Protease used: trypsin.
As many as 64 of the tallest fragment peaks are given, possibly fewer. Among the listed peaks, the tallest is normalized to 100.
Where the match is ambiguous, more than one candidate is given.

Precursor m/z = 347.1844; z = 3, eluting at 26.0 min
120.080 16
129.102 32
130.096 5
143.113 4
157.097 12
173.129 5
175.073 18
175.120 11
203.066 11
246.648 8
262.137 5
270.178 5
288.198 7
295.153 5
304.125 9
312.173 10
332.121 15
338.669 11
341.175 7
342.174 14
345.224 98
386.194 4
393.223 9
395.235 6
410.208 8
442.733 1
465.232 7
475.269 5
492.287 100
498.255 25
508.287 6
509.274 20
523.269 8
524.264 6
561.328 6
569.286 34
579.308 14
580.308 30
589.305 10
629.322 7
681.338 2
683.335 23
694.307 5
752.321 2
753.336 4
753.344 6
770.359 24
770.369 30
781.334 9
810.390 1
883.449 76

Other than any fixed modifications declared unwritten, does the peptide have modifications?
None.

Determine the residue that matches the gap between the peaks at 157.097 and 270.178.
Delta = 113.081; match: leucine or isoleucine (L/I) (residue mass 113.084).

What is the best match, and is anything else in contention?
GVLSNAWHR [99%]

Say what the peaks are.
129.10 = a2; 157.10 = b2; 175.12 = y1; 270.18 = b3; 295.15 = y2-17; 312.17 = y2; 341.18 = precursor-18^3+; 342.17 = y5^2+; 498.26 = y3; 524.26 = b6-18; 569.29 = y4; 683.34 = y5; 753.34 = y6-17; 770.37 = y6; 883.45 = y7

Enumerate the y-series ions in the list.
y1, y2, y3, y4, y5, y6 and y7.

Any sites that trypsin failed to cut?
No missed cleavages.

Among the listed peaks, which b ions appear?
b2 and b3.